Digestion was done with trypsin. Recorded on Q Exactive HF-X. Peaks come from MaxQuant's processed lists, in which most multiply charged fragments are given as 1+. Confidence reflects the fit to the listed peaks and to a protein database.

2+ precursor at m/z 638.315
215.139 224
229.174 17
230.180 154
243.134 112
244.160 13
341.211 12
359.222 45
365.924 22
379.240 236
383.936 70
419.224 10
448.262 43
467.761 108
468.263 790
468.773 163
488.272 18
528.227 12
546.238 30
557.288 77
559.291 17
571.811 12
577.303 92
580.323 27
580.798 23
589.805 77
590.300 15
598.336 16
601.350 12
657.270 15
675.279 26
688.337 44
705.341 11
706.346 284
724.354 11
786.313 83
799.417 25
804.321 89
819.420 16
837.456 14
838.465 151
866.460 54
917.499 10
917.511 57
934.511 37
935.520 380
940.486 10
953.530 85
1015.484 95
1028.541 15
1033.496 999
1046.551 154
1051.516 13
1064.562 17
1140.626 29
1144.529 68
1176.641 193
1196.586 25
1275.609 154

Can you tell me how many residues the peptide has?
It has 10 residues.

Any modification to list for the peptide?
Yes, modified as follows: a SILAC label on K4, phosphorylation on S7 and a heavy SILAC label on R10.

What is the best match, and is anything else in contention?
LEPK(+4)EES(ph)PTR(+6) (confidence 99%)

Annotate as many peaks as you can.
379.240 → y3
546.238 → y4
675.279 → y5
804.321 → y6
1033.496 → y8
243.134 → b2
601.350 → b5
448.262 → y4-98
528.227 → y4-18
577.303 → y5-98
657.270 → y5-18
706.346 → y6-98
786.313 → y6-18
838.465 → y7-98
935.520 → y8-98
1015.484 → y8-18
468.263 → y8-98(2+)
1064.562 → y9-98
1144.529 → y9-18
799.417 → b7-98
215.139 → a2
230.180 → internal PK(+4)
341.211 → internal EPK(+4)-18
359.222 → internal EPK(+4)

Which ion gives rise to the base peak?
The ion y8 gives the peak at m/z 1033.496; it corresponds to the last 8 residues (PKEESPTR), charge 1+.